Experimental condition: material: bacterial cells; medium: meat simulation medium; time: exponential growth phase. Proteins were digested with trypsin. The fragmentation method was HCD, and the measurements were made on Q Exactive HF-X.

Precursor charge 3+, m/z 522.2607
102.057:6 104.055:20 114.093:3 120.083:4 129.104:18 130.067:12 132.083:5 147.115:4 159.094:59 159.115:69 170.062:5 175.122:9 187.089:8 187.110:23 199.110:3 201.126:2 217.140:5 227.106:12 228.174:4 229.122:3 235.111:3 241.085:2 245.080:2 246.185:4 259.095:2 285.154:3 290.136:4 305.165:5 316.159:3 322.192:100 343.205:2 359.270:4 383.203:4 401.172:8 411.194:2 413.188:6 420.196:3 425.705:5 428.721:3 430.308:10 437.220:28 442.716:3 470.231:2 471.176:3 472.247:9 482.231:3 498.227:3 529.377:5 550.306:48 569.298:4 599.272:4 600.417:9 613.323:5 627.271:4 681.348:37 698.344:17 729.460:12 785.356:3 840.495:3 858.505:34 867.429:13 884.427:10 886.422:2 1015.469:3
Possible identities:
* VKDEPEWMLDFR - high
Molecular formula: C71H105N17O21S
Precursor error: +13.5 ppm
Backbone bonds with an ion: 10 of 11
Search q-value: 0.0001
Organism: Carnobacterium divergens
Neutral mass: 1563.760 Da
What each peak is:
102.057 6 imm E
104.055 20 imm M
114.093 3 unassigned
120.083 4 imm F
129.104 18 unassigned
130.067 12 unassigned
132.083 5 unassigned
147.115 4 unassigned
159.094 59 imm W
159.115 69 unassigned
170.062 5 unassigned
175.122 9 y1
187.089 8 unassigned
187.110 23 unassigned
199.110 3 int(EP-CO)
201.126 2 int(LD-CO)
217.140 5 unassigned
227.106 12 int(EP)
228.174 4 b2
229.122 3 int(LD)
235.111 3 unassigned
241.085 2 unassigned
245.080 2 int(DE)
246.185 4 unassigned
259.095 2 unassigned
285.154 3 b5++
290.136 4 unassigned
305.165 5 y2-NH3
316.159 3 unassigned
322.192 100 y2
343.205 2 b3
359.270 4 unassigned
383.203 4 unassigned
401.172 8 unassigned
411.194 2 unassigned
413.188 6 int(PEW)
420.196 3 y3-NH3
425.705 5 y6-NH3++
428.721 3 unassigned
430.308 10 unassigned
437.220 28 y3
442.716 3 b7++
470.231 2 int(KDEP)
471.176 3 int(DEPE)
472.247 9 b4
482.231 3 unassigned
498.227 3 unassigned
529.377 5 unassigned
550.306 48 y4
569.298 4 b5
599.272 4 unassigned
600.417 9 unassigned
613.323 5 unassigned
627.271 4 unassigned
681.348 37 y5
698.344 17 b6
729.460 12 unassigned
785.356 3 unassigned
840.495 3 unassigned
858.505 34 unassigned
867.429 13 y6
884.427 10 b7
886.422 2 unassigned
1015.469 3 b8